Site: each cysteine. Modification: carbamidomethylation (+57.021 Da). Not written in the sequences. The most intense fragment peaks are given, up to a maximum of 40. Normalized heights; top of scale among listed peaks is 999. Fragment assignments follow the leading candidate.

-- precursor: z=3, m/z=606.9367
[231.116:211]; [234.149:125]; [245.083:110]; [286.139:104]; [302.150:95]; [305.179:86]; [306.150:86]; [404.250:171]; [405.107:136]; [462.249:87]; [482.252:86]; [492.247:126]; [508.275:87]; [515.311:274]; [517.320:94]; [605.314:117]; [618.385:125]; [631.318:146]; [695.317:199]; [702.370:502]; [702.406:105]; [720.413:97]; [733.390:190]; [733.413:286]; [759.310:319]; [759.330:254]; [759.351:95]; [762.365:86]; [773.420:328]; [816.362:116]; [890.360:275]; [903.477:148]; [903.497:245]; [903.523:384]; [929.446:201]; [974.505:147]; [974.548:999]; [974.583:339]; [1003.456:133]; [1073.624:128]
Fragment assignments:
- y7, 759.310
- y8, 890.360
- b8, 929.446
- y7-CH4SO, 695.317
- y9, 1003.456
- b7, 816.362
- b3, 286.139
Peptide: VADECIQIMGGM(+15.99)GFM(+15.99)K (0.65); VADECIQIM(+15.99)GGM(+15.99)GFMK (0.25)
Protein: Very long-chain specific acyl-CoA dehydrogenase, mitochondrial (Acadvl, P50544) | Species: Mus musculus | Precursor neutral mass: 1817.788 Da

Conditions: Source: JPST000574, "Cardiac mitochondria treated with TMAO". Organism(s): Mus musculus. Recorded for this sample: run type: fraction series; material: cardiac mitochondria; extract: SDS-PAGE in-gel tryptic digest. The peptides come from proteins digested with trypsin. Source instrument: TripleTOF 5600.